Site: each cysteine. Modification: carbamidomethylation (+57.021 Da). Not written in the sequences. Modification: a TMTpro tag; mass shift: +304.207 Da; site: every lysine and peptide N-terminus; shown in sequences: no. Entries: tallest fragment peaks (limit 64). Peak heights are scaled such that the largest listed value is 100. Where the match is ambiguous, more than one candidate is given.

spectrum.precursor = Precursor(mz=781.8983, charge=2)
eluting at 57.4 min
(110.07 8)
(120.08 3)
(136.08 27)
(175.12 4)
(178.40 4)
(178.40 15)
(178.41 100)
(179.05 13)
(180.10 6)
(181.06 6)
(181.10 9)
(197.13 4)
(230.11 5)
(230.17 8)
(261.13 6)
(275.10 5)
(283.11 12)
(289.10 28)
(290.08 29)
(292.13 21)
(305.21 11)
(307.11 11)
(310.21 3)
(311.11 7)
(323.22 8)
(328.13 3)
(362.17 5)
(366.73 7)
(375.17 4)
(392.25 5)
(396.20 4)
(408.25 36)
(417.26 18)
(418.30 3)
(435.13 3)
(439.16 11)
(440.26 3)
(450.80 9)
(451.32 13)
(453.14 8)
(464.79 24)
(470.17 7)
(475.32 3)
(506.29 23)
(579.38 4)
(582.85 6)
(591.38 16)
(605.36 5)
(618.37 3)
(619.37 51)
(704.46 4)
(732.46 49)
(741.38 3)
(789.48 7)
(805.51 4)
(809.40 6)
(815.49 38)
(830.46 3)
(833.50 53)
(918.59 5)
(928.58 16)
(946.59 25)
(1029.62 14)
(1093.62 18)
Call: SNILTLM(ox)YQC
Estimated confidence: secure
Alternatives: -
PTMs: oxidation on M7; Formula: C61[13C]7H112N14[15N]2O21S2; Calculated monoisotopic mass: 1561.7805 Da; Share of listed intensity explained: 59%; Cleavages seen: 9 of 9; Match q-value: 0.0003; Protein match: Transportin-1 (TNPO1, Q92973); Taxon: Homo sapiens; Observed mass: 1561.782 Da; Peptide ends: one end was not made by the enzyme
Ions assigned: {"833.50": "b5", "619.37": "b3", "732.46": "b4", "815.49": "b5-H2O", "290.08": "y2-NH3", "289.10": "y2-H2O", "136.08": "immonium Y", "946.59": "b6", "506.29": "b2", "292.13": "int(YQ)", "1093.62": "b7", "591.38": "a3", "928.58": "b6-H2O", "1029.62": "b7-CH4SO", "179.05": "y1", "283.11": "int(M(ox)Y-CO)", "439.16": "int(M(ox)YQ)", "307.11": "y2", "305.21": "cleaved tag", "453.14": "y3-NH3", "311.11": "int(M(ox)Y)", "470.17": "y3", "261.13": "int(LM(ox))", "392.25": "b1", "362.17": "int(TLM(ox))", "918.59": "a6", "805.51": "a5", "704.46": "a4"}

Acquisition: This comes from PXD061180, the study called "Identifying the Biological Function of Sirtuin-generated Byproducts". Organism(s): Homo sapiens. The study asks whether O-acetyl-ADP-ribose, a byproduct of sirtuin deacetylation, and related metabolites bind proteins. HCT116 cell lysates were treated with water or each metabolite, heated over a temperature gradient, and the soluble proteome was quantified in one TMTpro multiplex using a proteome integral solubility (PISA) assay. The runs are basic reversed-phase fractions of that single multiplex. Sample conditions: strain: HCT116; material: cell lysate; extract: soluble fraction after 48-58 °C heat gradient; multiplexed treatments: water control, O-acetyl-ADP-ribose, ADP-ribose, nicotinamide, NAD, AMP (1 mM each). The proteins underwent trypsin digestion. How were the spectra acquired? On Orbitrap Fusion Lumos, using HCD.